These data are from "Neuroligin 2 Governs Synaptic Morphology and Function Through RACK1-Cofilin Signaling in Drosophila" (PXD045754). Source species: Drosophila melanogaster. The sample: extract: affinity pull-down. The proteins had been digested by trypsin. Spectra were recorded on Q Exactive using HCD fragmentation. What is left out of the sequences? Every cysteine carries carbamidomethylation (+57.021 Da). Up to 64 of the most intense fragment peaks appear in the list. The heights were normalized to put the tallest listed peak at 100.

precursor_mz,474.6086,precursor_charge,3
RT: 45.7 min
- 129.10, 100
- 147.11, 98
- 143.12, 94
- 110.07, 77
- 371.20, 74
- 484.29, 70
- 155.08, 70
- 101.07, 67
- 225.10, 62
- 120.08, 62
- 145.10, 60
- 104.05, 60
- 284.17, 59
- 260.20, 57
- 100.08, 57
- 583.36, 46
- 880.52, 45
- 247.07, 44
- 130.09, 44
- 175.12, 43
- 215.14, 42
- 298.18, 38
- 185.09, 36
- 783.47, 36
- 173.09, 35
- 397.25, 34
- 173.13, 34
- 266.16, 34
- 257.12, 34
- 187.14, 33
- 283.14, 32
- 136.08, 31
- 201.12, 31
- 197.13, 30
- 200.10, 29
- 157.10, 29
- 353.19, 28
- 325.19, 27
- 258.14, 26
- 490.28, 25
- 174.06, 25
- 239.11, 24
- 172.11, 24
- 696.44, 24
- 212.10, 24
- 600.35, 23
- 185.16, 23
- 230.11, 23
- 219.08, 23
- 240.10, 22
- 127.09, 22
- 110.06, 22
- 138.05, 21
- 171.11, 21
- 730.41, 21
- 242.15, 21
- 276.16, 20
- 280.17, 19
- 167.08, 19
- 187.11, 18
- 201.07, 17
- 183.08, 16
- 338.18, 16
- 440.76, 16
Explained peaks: 147.11 -> y1 +K, 284.17 -> y2 +H, 371.20 -> y3 +S, 484.29 -> y4 +I, 583.36 -> y5 +V, 696.44 -> y6 +L, 783.47 -> y7 +S, 880.52 -> y8 +P, 440.76 -> y8 2+, 173.09 -> b2 +AT, 129.10 -> y1-H2O, 130.09 -> y1-NH3, 266.16 -> y2-H2O, 353.19 -> y3-H2O, 155.08 -> b2-H2O, 283.14 -> b3-H2O, 145.10 -> a2, 242.15 -> internal AGI, 257.12 -> internal QAG, 280.17 -> internal IPS-H2O, 298.18 -> internal IPS, 338.18 -> internal ISH, 397.25 -> internal PSLV, 101.07 -> Q immonium, 110.07 -> H immonium
Rank 1: ATQAGIPSLVISHK
Est. probability: 0.99
Also possible: none in contention
Modifications: none
Monoisotopic mass: 1420.8038 Da
Error: +0.1 ppm
Precursor neutral mass: 1420.804 Da
Residues the ladder does not order: A1-T2, Q3-I6